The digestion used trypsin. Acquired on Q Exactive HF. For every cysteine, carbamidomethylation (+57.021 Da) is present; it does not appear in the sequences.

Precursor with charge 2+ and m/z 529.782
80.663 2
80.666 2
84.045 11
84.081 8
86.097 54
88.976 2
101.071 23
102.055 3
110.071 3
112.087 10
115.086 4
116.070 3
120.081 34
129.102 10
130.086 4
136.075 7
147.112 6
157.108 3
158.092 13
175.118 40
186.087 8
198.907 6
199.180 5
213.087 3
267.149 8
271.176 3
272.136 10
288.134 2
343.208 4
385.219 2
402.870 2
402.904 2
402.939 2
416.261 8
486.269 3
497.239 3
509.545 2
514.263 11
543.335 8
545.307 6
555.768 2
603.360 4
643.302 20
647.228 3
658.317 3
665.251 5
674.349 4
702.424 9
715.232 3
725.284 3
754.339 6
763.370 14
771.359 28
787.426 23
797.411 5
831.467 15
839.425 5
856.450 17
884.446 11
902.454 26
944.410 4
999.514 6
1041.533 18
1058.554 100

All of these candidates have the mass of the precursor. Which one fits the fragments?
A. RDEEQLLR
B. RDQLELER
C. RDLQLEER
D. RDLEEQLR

Pick D, RDLEEQLR.

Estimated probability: 99%
Ions assigned: 84.05: E-H2O immonium, 86.10: L/I immonium, 101.07: Q immonium, 102.06: E immonium, 112.09: R-NH3 immonium, 157.11: y1-H2O, 158.09: y1-NH3, 175.12: y1, 271.18: y2-NH3, 272.14: b2, 385.22: b3, 416.26: y3, 486.27: a4, 497.24: b4-NH3, 514.26: b4, 545.31: y4, 643.30: b5, 674.35: y5, 754.34: b6-NH3, 771.36: b6, 787.43: y6, 856.45: a7, 884.45: b7, 902.45: y7, 1058.55: precursor